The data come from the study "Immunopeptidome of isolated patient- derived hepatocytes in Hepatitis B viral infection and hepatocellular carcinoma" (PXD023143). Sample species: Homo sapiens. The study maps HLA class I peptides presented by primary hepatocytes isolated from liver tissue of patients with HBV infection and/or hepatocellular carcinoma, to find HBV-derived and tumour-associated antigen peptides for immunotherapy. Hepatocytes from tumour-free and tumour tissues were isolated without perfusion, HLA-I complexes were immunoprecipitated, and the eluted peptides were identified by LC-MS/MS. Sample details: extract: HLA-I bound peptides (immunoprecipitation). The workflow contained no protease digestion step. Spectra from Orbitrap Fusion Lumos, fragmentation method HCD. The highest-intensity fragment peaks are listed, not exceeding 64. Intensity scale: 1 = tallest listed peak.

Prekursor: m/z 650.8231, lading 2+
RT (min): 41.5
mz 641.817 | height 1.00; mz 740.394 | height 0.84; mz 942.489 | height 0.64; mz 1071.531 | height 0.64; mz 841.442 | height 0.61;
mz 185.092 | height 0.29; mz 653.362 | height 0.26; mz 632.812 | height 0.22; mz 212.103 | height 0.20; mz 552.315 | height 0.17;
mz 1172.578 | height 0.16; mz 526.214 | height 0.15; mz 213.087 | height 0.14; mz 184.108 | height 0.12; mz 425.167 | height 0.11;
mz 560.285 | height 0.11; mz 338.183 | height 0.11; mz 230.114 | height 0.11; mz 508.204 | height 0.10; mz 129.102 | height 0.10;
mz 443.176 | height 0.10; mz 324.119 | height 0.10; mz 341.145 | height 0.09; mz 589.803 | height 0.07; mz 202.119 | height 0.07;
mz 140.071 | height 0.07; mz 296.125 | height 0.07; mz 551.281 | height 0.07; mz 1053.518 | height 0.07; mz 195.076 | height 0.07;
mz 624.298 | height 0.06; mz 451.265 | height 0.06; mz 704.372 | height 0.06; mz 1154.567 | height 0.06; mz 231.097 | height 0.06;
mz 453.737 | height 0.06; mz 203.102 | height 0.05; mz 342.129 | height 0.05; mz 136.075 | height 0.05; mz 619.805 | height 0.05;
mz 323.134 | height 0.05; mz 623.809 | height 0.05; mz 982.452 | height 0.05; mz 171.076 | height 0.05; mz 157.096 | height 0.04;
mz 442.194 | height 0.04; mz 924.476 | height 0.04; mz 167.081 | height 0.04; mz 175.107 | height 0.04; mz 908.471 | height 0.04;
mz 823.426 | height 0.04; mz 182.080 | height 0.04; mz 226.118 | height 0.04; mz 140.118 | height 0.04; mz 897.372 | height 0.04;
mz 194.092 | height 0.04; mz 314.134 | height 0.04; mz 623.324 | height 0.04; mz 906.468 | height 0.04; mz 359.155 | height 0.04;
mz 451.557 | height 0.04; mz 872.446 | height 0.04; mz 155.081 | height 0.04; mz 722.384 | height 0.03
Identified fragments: 182.080 is y1; 338.183 is y2; 451.265 is y3; 552.315 is y4; 653.362 is y5; 740.394 is y6; 841.442 is y7; 942.489 is y8; 1071.531 is y9; 1172.578 is y10; 230.114 is b3; 359.155 is b4; 560.285 is b11++; 722.384 is y6-H2O; 823.426 is y7-H2O; 924.476 is y8-H2O; 1053.518 is y9-H2O; 1154.567 is y10-H2O; 212.103 is b3-H2O; 341.145 is b4-H2O; 442.194 is b5-H2O; 551.281 is b11-H2O++; 202.119 is a3; 641.817 is precursor-H2O++; 175.107 is int. TT-CO; 185.092 is int. TT-H2O; 203.102 is int. TT; 213.087 is int. TE-H2O; 231.097 is int. TE; 136.075 is imm(Y)
Match: AGTETTSTTLRY
Certainty: firm
Mods: none; Elemental formula: C54H89N15O22; Bond coverage: 10 of 11; Observed mass: 1299.632 Da; Residues whose order the peaks leave open: A1-G2